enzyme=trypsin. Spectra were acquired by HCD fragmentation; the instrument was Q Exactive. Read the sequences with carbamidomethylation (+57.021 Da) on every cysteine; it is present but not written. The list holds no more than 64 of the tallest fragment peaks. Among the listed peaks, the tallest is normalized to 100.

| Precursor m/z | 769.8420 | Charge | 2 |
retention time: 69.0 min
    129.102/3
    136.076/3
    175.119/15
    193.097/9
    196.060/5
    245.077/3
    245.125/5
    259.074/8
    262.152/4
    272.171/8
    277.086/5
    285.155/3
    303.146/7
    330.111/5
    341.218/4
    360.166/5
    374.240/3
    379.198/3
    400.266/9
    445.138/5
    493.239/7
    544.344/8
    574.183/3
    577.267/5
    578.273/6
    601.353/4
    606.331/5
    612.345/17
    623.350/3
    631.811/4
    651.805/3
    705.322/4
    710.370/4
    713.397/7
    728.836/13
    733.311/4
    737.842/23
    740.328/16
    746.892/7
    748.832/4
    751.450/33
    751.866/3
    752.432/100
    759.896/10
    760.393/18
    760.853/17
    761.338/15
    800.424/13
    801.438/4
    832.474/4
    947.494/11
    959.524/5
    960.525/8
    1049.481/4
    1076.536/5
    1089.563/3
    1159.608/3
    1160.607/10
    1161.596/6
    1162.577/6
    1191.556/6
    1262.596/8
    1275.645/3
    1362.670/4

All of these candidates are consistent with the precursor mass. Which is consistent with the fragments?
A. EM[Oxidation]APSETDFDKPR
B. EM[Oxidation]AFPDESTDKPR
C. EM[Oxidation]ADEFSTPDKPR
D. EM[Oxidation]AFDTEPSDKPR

Option C. Per candidate, the matched b and y ions number 8 for A, 8 for B, 13 for C and 8 for D.

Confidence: almost certain, 99%
Fragment matches: 175.119 (y1+); 259.074 (b2-H2O+); 272.171 (y2+); 277.086 (b2+); 330.111 (b3-H2O+); 400.266 (y3+); 445.138 (b4-H2O+); 574.183 (b5-H2O+); 612.345 (y5+); 631.811 (y11++); 705.322 (y12++); 713.397 (y6+); 737.842 (p-CH4SO++); 761.338 (p-NH3++); 800.424 (y7+); 947.494 (y8+); 1076.536 (y9+); 1191.556 (y10+); 1262.596 (y11+)